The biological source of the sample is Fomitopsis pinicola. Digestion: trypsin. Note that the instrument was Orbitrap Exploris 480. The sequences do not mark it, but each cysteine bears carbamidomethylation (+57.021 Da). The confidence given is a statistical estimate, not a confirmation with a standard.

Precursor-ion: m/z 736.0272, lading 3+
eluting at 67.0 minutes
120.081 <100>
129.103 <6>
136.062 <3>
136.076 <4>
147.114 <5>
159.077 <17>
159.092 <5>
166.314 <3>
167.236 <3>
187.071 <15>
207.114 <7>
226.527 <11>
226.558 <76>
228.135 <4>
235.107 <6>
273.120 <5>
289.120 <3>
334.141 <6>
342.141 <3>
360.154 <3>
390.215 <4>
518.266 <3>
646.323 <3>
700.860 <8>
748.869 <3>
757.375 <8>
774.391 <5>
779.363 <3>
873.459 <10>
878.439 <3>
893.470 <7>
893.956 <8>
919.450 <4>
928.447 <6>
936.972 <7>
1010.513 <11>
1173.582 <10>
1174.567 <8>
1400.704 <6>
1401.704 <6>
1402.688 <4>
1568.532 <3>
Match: DAFSGNTINLYHVQQQGWK
Estimated probability: 0.99
Modified residues: none; Molecular formula: C99H144N28O30; Calculated monoisotopic mass: 2205.0603 Da; Precursor error: -0.2 ppm; Bond coverage: 12 of 18; Measured neutral mass: 2205.060 Da
Annotation:
m/z 120.081: immonium F
m/z 129.103: y1-H2O+
m/z 136.076: immonium Y
m/z 147.114: y1+
m/z 159.077: a2+
m/z 159.092: immonium W
m/z 187.071: b2+
m/z 207.114: FS-CO internal
m/z 228.135: IN internal
m/z 235.107: FS internal
m/z 273.120: GNT internal
m/z 334.141: b3+
m/z 360.154: SGNT internal
m/z 390.215: y3+
m/z 518.266: y4+
m/z 646.323: y5+
m/z 700.860: y11++
m/z 757.375: y6-NH3+
m/z 774.391: y6+
m/z 873.459: y7+
m/z 893.470: y15++
m/z 928.447: b17-H2O++
m/z 936.972: y16++
m/z 1010.513: y8+
m/z 1173.582: y9+
m/z 1400.704: y11+
m/z 1401.704: y11+ M+1